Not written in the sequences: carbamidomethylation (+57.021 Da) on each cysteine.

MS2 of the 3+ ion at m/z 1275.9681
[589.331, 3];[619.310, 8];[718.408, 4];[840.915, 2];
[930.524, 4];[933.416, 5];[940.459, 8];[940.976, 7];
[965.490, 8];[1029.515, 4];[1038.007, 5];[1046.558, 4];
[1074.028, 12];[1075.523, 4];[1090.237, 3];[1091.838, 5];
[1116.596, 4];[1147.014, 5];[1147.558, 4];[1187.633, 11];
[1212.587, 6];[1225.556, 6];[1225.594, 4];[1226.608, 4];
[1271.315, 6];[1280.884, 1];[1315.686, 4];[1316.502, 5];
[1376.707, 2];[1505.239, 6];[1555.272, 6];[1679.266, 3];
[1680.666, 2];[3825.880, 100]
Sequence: SLEEVPKTEYSIPDASSIQAFMSQAADLVELVDSR [0.90]
Modifications: none; Mass error: +4.1 ppm; Explained intensity: 66%; Backbone bonds with an ion: 11 of 34; Stretches of unproven order: S1-I12, P13-I18, F21-M22, A26-D27, V29-E30, L31-R35
Fragment ions:
[589.331, 3] y5;[619.310, 8] internal PKTEY;[718.408, 4] ?;[840.915, 2] y15 2+;
[930.524, 4] y8;[933.416, 5] ?;[940.459, 8] y17 2+;[940.976, 7] ?;
[965.490, 8] ?;[1029.515, 4] b19-NH3 2+;[1038.007, 5] b19 2+;[1046.558, 4] ?;
[1074.028, 12] ?;[1075.523, 4] y20-NH3 2+;[1090.237, 3] ?;[1091.838, 5] ?;
[1116.596, 4] y10;[1147.014, 5] ?;[1147.558, 4] ?;[1187.633, 11] y11;
[1212.587, 6] b22 2+;[1225.556, 6] ?;[1225.594, 4] y23 2+;[1226.608, 4] ?;
[1271.315, 6] ?;[1280.884, 1] ?;[1315.686, 4] y12;[1316.502, 5] ?;
[1376.707, 2] b12;[1505.239, 6] b28 2+;[1555.272, 6] ?;[1679.266, 3] ?;
[1680.666, 2] ?;[3825.880, 100] precursor

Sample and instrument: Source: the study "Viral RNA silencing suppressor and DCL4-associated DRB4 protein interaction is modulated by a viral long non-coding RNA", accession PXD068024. The sample derives from Nicotiana benthamiana. Experimental condition: material: leaf; treatment: TurboID-EYFP-p14 (bait); extract: streptavidin enrichment of biotinylated proteins; dose: 200 µM biotin; time: 40 h post-infiltration plus 6 h biotin; method: timsTOF Pro 2, DDA. Digestion was done with trypsin.